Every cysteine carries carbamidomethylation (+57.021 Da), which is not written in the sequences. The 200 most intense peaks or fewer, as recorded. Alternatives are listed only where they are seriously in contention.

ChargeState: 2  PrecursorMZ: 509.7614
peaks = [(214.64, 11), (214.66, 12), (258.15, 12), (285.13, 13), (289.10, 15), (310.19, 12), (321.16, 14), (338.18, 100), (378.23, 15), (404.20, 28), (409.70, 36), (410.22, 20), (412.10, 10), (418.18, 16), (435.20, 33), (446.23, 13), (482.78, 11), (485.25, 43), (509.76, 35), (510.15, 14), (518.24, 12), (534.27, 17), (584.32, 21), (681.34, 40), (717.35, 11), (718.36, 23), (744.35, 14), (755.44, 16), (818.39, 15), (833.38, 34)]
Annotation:
258.15: y2-NH3
285.13: internal-HF
289.10: internal-CQ
310.19: a2
321.16: b2-NH3
338.18: b2
409.70: y6(2+)
418.18: y3-NH3
435.20: y3
485.25: b3
509.76: prec(2+)
534.27: y4
584.32: b4
681.34: y5
744.35: b5
818.39: y6
Likeliest peptide: K[Lactyl]HFVCQK
Estimated confidence: good, 90%
Could also be: none in contention
Mods: lactylation on K1
Formula: C45H71N13O12S
Monoisotopic mass: 1017.5066 Da
Share of listed intensity explained: 65%
Bond coverage: 5 of 6
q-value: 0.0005
Species: Homo sapiens
Measured neutral mass: 1017.508 Da
Residues the ladder does not order: Q6-K7

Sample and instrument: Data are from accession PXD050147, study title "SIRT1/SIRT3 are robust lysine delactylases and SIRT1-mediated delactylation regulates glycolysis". The sample originates from Homo sapiens. Sample conditions: strain: HepG2; material: cells; health: hepatoblastoma; genotype: wild type; extract: lysine lactylation peptide enrichment (pan anti-Kla). Digestion: trypsin. Spectra from Q Exactive HF, fragmentation method HCD.